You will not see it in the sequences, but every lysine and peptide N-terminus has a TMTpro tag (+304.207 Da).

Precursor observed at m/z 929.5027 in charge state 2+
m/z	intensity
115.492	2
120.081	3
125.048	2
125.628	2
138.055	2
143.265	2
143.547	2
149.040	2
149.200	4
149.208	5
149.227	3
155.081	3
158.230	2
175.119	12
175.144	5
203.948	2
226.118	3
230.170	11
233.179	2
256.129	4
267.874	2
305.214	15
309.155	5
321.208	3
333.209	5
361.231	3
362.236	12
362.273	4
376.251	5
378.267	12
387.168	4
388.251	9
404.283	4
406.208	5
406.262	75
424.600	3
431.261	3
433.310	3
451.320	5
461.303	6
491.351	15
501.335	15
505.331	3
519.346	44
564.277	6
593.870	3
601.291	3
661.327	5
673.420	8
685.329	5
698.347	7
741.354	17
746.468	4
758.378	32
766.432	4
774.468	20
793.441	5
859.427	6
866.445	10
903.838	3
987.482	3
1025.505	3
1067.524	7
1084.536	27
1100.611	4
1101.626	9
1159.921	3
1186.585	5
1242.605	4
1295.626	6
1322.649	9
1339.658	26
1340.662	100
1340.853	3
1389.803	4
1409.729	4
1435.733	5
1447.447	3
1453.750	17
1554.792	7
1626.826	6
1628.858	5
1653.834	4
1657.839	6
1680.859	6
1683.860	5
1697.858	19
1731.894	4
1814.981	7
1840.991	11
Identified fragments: 155.081 = int(PG) | 175.119 = y1+ | 226.118 = int(PGA) | 256.129 = int(PGT) | 305.214 = tag ion | 378.267 = a1+ | 406.208 = y4+ | 406.262 = b1+ | 491.351 = a2+ | 501.335 = b2-H2O+ | 519.346 = b2+ | 564.277 = y6+ | 661.327 = y7+ | 673.420 = b4+ | 741.354 = y8-NH3+ | 746.468 = a5+ | 758.378 = y8+ | 774.468 = b5+ | 859.427 = y9+ | 987.482 = y11+ | 1084.536 = y12+ | 1242.605 = y14+ | 1339.658 = y15+
Best candidate: TLPGTPGATPPASGSSR (confidence 0.99)
Chemical formula: C73[13C]7H133N21[15N]2O27
Mass error: -0.4 ppm
Share of listed intensity explained: 45%
Cleavages seen: 12 of 16
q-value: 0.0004
Source protein: Dystrophia myotonica WD repeat-containing protein (Dmwd, Q08274)

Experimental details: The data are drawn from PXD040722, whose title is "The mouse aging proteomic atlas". The sample originates from Mus musculus. Conditions of this sample: strain: C57BL/6J; genotype: wild type; mixed in run: ages 6, 15, 24 and 30 months. Digestion was done with trypsin. The mass spectrometer used for acquisition was Orbitrap Fusion Lumos.